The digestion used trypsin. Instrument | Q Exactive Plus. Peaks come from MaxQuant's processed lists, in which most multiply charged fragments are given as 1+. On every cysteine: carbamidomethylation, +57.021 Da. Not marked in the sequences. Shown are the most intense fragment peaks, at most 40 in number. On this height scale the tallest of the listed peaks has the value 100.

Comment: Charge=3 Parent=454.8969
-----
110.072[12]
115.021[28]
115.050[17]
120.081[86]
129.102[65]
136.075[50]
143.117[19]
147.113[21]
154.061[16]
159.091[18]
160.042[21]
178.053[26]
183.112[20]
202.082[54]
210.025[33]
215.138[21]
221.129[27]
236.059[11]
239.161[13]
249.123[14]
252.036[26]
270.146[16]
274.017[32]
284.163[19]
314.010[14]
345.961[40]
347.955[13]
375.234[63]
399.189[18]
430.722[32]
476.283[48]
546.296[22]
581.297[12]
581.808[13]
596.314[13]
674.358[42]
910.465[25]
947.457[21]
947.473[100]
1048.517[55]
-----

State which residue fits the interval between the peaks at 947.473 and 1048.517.
The match is threonine (T): gap 101.044, residue mass 101.048.

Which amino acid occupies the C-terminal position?
K (lysine).

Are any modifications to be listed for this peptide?
No.

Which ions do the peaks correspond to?
y1 +K 147.113, y4 +NER 546.296, y5 +Q 674.358, y6^2 +W 430.722, y7 +S 947.473, y8 +T 1048.517, b2 +SN 202.082, y1-H2O 129.102, b4-NH3 399.189, imm. W 159.091

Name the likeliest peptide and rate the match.
SNLTSWQNERK
Conf.: firm, 99%

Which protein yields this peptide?
Zinc protease (SAMN05444388_1068, A0A1M5PRW3), residues 850 to 860.

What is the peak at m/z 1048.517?
m/z 1048.517 = y8; the last 8 residues (TSWQNERK), charge 1+.

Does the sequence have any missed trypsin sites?
1: after R10.

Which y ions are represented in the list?
y1, y4, y5, y6, y7 and y8.